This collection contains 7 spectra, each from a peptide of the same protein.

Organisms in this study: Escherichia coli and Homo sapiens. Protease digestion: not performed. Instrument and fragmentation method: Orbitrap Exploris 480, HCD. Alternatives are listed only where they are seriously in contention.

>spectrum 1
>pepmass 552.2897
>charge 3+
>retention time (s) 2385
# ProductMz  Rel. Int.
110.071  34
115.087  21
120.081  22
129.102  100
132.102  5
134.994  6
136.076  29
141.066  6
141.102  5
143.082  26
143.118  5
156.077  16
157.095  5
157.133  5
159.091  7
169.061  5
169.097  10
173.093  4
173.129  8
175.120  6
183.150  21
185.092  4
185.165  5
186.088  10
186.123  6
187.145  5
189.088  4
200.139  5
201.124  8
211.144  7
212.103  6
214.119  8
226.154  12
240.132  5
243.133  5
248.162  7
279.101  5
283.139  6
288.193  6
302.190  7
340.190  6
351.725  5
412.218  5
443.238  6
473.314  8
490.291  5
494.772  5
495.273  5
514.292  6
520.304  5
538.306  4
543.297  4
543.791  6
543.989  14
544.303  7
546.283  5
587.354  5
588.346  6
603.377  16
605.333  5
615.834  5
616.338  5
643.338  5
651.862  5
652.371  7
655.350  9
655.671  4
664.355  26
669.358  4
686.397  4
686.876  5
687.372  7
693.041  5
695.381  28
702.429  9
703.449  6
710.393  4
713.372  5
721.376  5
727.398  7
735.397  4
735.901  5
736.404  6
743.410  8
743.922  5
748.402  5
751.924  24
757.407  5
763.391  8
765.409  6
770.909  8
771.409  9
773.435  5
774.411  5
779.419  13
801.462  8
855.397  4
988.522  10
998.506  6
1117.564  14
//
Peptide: AAANPIESQWNPKKT (firm, 99%)
What each peak is: 115.09 is a2; 143.08 is b2; 159.09 is immonium W; 186.12 is a3; 214.12 is b3; 248.16 is y2; 473.31 is y4; 494.77 is y8++; 495.27 is y8++ isotope; 538.31 is b6; 546.28 is precursor-H2O+++; 587.35 is y5; 615.83 is y10++; 616.34 is y10++ isotope; 655.35 is y11-H2O++; 664.36 is y11++; 721.38 is y12++; 773.44 is y6; 988.52 is y8; 1117.56 is y9

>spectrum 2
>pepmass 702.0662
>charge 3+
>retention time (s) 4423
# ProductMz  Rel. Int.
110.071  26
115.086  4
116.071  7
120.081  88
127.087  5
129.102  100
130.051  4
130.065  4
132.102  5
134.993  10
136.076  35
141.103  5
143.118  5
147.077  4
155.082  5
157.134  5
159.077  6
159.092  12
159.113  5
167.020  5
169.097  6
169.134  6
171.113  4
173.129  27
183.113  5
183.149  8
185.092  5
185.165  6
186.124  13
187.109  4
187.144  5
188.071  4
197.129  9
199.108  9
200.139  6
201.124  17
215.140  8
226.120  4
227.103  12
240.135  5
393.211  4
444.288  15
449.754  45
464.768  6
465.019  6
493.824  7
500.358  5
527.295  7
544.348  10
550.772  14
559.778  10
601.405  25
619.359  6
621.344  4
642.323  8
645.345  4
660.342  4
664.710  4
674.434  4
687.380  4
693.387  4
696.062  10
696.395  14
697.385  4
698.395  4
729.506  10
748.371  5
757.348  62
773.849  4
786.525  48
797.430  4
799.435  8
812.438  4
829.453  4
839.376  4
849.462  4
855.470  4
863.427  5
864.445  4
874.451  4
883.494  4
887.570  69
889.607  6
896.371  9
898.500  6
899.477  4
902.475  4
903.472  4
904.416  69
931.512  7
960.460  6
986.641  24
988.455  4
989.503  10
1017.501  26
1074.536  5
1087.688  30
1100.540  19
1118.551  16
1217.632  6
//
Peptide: RALADDDFLTVTGKTVRLL (firm, 99%)
What each peak is: 120.08 is immonium F; 132.10 is y1; 159.08 is internal-TG; 173.13 is internal-TV-CO; 183.11 is internal-TV-H2O; 186.12 is internal-GK; 187.14 is internal-LT-CO; 197.13 is internal-LT-H2O; 201.12 is internal-TV; 215.14 is internal-LT; 444.29 is y8++; 493.82 is y9++; 500.36 is y4; 527.30 is b5; 544.35 is y10++; 550.77 is b10-H2O++; 559.78 is b10++; 601.41 is y5; 642.32 is b6; 696.06 is precursor-H2O+++; 696.40 is precursor-NH3+++; 729.51 is y6; 757.35 is b7; 786.53 is y7; 887.57 is y8; 904.42 is b8; 986.64 is y9; 989.50 is a9; 1017.50 is b9; 1087.69 is y10; 1100.54 is b10-H2O; 1118.55 is b10; 1217.63 is b11

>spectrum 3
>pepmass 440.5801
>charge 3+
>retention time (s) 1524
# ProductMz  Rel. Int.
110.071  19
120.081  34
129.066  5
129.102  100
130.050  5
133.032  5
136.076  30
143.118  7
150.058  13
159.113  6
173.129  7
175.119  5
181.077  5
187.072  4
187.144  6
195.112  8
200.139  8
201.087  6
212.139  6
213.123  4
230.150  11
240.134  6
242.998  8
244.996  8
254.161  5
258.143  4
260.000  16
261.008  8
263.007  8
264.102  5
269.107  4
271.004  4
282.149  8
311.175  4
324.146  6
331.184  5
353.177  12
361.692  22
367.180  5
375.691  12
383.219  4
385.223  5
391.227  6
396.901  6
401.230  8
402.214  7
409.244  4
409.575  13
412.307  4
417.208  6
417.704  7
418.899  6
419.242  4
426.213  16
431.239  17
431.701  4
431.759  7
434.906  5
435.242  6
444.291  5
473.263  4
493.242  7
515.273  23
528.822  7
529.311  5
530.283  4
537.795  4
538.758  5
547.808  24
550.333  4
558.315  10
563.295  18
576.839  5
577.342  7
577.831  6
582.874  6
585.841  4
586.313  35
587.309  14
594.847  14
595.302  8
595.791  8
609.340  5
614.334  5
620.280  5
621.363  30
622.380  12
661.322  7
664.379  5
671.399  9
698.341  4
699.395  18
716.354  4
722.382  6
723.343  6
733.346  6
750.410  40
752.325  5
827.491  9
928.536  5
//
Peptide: RPFNALKTKNM (firm, 99%)
What each peak is: 120.08 is immonium F; 150.06 is y1; 254.16 is b2; 258.14 is b4++; 264.10 is y2; 311.18 is y5++; 383.22 is b3-H2O; 401.23 is b3; 434.91 is precursor-NH3+++; 435.24 is precursor-NH3+++ isotope; 493.24 is y4; 515.27 is b4; 528.82 is b9++; 558.32 is a5; 576.84 is b10-H2O++; 585.84 is b10++; 586.31 is b5; 671.40 is a6; 699.40 is b6; 827.49 is b7; 928.54 is b8

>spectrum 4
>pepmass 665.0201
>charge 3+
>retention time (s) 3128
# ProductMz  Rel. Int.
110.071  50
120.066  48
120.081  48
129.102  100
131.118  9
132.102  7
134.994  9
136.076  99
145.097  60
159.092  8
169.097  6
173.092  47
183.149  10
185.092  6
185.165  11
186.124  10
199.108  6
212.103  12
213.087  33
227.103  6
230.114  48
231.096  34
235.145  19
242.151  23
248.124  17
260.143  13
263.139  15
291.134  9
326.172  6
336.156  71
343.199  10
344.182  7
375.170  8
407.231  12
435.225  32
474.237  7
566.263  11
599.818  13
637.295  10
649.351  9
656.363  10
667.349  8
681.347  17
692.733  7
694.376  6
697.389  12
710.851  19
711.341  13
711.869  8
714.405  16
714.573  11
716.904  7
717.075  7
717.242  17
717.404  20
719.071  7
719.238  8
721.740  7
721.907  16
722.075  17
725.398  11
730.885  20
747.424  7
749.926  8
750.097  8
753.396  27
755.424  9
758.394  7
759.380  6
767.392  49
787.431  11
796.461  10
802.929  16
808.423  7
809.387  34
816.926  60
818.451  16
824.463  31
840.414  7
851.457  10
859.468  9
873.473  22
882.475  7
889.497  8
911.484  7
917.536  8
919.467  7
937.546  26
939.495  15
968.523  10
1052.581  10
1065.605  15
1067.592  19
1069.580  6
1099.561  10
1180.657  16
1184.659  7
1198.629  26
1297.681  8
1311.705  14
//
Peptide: TAYVMKDPETRQLVLQT (firm, 99%)
What each peak is: 120.07 is y1; 136.08 is immonium Y; 145.10 is a2; 173.09 is b2; 230.11 is y2-H2O; 231.10 is y2-NH3; 248.12 is y2; 336.16 is b3; 343.20 is y3-H2O; 344.18 is y3-NH3; 375.17 is internal-MKD; 407.23 is a4; 435.23 is b4; 474.24 is internal-VMKD; 566.26 is b5; 710.85 is b12++; 725.40 is internal-PETRQL; 767.39 is b13++; 809.39 is b7; 816.93 is b14++; 873.47 is b15++; 1184.66 is y10

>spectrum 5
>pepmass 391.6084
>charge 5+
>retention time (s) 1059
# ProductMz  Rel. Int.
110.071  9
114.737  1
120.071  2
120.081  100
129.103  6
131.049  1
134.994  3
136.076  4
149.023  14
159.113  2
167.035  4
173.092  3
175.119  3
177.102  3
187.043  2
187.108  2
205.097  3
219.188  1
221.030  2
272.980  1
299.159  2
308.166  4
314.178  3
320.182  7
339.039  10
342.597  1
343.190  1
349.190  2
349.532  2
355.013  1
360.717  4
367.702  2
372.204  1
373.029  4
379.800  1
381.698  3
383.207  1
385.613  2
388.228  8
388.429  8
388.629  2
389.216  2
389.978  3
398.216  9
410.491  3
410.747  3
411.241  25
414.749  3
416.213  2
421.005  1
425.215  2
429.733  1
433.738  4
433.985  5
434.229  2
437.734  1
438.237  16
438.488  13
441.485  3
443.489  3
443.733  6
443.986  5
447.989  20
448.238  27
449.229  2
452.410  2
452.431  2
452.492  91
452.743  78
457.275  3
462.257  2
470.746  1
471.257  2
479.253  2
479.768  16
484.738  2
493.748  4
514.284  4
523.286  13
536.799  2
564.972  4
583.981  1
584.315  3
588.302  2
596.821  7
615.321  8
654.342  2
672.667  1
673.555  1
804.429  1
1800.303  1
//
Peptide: FGGTRKDFSHTGRGKFR (firm, 99%)
What each peak is: 110.07 is immonium H; 120.08 is immonium F; 175.12 is y1; 177.10 is a2; 205.10 is b2; 320.18 is y8+++; 349.19 is y9+++; 360.72 is y6++; 381.70 is b7++; 398.22 is y10+++; 411.24 is y7++; 471.26 is y8-NH3++; 479.25 is y12+++; 479.77 is y8++; 514.28 is y9-H2O++; 523.29 is y9++; 564.97 is y14+++; 583.98 is y15+++; 584.32 is y15+++ isotope; 588.30 is y10-NH3++; 596.82 is y10++

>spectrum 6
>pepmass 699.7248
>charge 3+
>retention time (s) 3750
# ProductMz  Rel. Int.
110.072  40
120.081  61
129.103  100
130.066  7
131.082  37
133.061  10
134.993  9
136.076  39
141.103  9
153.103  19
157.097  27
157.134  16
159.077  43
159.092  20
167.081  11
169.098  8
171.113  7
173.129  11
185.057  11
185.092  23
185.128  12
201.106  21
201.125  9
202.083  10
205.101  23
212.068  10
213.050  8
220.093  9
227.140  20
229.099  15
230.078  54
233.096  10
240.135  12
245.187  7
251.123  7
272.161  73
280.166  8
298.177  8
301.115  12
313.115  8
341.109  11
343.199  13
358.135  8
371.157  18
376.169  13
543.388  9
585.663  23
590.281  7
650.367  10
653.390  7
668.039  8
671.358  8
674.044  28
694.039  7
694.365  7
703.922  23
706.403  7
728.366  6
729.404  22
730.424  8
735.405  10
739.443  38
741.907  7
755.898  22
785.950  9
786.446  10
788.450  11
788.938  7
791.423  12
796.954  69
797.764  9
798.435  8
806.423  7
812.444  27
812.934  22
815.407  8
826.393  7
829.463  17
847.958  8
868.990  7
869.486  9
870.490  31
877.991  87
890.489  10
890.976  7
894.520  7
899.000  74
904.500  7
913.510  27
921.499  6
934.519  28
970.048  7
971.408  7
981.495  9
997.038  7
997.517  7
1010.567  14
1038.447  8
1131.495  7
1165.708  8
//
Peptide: SALAPSIYEHEDIKKGILL (firm, 99%)
What each peak is: 110.07 is immonium H; 131.08 is a2; 136.08 is immonium Y; 159.08 is b2; 245.19 is y2; 272.16 is b3; 280.17 is internal-PSI-H2O; 298.18 is internal-PSI; 343.20 is b4; 543.39 is y5; 590.28 is internal-PSIYE; 729.40 is y12++; 785.95 is y13++; 786.45 is y13++ isotope; 829.46 is y14++; 868.99 is y15-H2O++; 869.49 is y15-H2O++ isotope; 877.99 is y15++; 904.50 is y16-H2O++; 913.51 is y16++; 970.05 is y17++

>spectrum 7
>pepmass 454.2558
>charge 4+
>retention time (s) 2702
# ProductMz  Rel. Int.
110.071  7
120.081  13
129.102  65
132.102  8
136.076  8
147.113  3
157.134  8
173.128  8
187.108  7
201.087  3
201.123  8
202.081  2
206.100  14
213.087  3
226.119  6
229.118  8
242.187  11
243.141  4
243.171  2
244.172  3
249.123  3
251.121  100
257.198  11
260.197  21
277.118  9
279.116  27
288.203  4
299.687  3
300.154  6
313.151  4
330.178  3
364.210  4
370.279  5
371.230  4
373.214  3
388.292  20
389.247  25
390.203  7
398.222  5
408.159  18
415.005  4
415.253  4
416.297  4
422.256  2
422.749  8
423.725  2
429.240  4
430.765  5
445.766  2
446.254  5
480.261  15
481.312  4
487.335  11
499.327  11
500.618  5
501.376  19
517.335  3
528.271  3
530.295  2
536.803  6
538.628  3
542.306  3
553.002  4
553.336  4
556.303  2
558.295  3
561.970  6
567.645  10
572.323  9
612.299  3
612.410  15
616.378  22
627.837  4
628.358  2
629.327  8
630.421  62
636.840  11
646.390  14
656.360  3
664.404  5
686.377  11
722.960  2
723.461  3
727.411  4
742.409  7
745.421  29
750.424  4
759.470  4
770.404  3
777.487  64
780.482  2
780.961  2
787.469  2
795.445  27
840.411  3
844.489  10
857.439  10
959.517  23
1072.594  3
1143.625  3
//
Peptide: LSNKVEAIDVEEAKRL (firm, 99%)
What each peak is: 132.10 is y1; 173.13 is a2; 201.12 is b2; 244.17 is y4++; 288.20 is y2; 299.69 is y5-H2O++; 300.15 is internal-VEA; 330.18 is internal-SNK; 364.21 is y6-H2O++; 373.21 is y6++; 416.30 is y3; 422.75 is y7++; 480.26 is y8++; 487.34 is y4; 500.62 is y13+++; 536.80 is y9++; 538.63 is y14+++; 567.65 is y15+++; 572.32 is y10++; 616.38 is y5; 627.84 is y11-H2O++; 636.84 is y11++; 686.38 is y12++; 727.41 is y6-H2O; 742.41 is b7; 745.42 is y6; 750.42 is y13++; 844.49 is y7; 959.52 is y8; 1072.59 is y9

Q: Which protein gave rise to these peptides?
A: DNA replication licensing factor MCM4 (MCM4, P33991, Homo sapiens).

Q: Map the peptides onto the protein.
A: RPFNALKTKNM (261-271), SALAPSIYEHEDIKKGILL (464-482), FGGTRKDFSHTGRGKFR (485-501), TAYVMKDPETRQLVLQT (544-560), AAANPIESQWNPKKT (615-629), LSNKVEAIDVEEAKRL (749-764), RALADDDFLTVTGKTVRLL (845-863).

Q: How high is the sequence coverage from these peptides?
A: Residue count: 114 covered of 863 total (13%).